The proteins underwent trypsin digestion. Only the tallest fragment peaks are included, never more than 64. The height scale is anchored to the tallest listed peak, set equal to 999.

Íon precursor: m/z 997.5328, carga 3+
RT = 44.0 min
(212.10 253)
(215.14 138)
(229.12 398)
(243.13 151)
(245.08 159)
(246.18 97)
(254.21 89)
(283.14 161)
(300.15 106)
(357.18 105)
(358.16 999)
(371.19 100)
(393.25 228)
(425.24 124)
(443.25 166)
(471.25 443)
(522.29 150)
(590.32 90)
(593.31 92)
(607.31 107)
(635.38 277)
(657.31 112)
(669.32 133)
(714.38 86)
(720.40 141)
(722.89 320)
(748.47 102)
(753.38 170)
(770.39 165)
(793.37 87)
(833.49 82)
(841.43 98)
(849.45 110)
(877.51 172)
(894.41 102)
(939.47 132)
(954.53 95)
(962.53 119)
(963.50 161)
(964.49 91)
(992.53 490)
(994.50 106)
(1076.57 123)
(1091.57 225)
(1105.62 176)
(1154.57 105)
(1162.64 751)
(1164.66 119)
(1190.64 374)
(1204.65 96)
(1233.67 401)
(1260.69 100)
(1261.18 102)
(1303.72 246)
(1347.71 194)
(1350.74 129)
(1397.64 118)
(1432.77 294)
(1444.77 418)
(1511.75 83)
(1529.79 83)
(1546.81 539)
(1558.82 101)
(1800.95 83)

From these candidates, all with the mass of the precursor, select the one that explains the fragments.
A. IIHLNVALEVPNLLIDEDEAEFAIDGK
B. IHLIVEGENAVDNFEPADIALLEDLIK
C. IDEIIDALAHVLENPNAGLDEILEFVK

C, namely IDEIIDALAHVLENPNAGLDEILEFVK. Ion matches (b and y): 1 for A, 2 for B and 25 for C.

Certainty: almost certain
What each peak is: 212.10 [internal NP]; 215.14 [internal EI-CO]; 229.12 [b2]; 243.13 [internal EI]; 245.08 [internal DE]; 246.18 [y2]; 283.14 [internal PNA]; 300.15 [internal IDA]; 357.18 [internal LEN]; 358.16 [b3]; 371.19 [internal DALA]; 393.25 [y3]; 443.25 [a4]; 471.25 [b4]; 522.29 [y4]; 635.38 [y5]; 714.38 [y13-NH3^2+]; 722.89 [y13^2+]; 748.47 [y6]; 770.39 [b7]; 877.51 [y7]; 954.53 [b9]; 992.53 [y8]; 1091.57 [b10]; 1105.62 [y9]; 1162.64 [y10]; 1190.64 [b11]; 1233.67 [y11]; 1303.72 [b12]; 1347.71 [y12]; 1432.77 [b13]; 1444.77 [y13]; 1529.79 [b14-NH3]; 1546.81 [b14]; 1558.82 [y14]; 1800.95 [y16]